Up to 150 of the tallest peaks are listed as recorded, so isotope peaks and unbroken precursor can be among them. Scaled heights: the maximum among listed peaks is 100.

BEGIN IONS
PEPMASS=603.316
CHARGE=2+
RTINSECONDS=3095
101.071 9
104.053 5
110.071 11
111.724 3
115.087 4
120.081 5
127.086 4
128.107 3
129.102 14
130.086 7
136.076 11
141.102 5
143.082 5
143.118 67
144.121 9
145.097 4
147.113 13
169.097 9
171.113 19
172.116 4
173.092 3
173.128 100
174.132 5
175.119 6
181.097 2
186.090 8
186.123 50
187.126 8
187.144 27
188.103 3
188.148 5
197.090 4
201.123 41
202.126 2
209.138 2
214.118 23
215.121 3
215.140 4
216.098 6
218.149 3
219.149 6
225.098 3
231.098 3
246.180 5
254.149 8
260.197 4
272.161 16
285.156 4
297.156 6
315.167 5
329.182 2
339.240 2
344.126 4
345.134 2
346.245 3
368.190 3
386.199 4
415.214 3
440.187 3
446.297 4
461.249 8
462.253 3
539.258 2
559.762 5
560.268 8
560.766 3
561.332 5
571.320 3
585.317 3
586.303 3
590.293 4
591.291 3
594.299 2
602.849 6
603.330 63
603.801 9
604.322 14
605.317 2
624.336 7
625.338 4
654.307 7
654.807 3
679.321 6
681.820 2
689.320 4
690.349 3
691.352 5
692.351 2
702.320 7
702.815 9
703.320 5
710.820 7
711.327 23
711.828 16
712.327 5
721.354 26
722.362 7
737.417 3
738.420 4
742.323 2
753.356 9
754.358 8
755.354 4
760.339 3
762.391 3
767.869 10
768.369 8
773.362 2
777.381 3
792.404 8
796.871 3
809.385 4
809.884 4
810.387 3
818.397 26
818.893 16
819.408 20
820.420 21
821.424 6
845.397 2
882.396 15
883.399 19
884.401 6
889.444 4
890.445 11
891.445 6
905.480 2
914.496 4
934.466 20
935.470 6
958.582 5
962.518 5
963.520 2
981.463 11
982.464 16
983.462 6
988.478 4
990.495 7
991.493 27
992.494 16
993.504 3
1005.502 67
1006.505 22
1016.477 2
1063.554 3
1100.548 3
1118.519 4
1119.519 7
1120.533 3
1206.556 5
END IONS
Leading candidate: TVANVC(cam)DSIVK [near certain]
Molecular formula: C50H88N14O18S; Bonds covered: 7 of 10; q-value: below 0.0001; Organism: Bacteroides intestinalis; Residues whose order the peaks leave open: T1-V2, C6-D7, S8-I9
Assignments:
y1-H2O	129.10
y1-NH3	130.09
y1	147.11
a2	173.13
a2 M+1	174.13
b2	201.12
b2 M+1	202.13
y2	246.18
b3-H2O	254.15
b3	272.16
int. VAN	285.16
b4-H2O	368.19
b4	386.20
y4	446.30
y6	721.35
y6 M+1	722.36
b7-H2O	742.32
y7	820.42
y7 M+1	821.42
y8	934.47
y8 M+1	935.47
y9-NH3	988.48
y9	1005.50
y9 M+1	1006.51
Probable co-eluting peptide: GITINTSHVEYETANR, 3+, precursor 602.30. Ions: b2 171.11, y1 175.12, y4 461.25, y6 753.36, y7 882.40, y8 981.46, y9 1118.52

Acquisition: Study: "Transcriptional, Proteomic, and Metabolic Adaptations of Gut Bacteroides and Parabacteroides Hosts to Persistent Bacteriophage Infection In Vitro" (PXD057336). Proteins were proteolysed with trypsin. These are HCD spectra acquired on Orbitrap Exploris 480.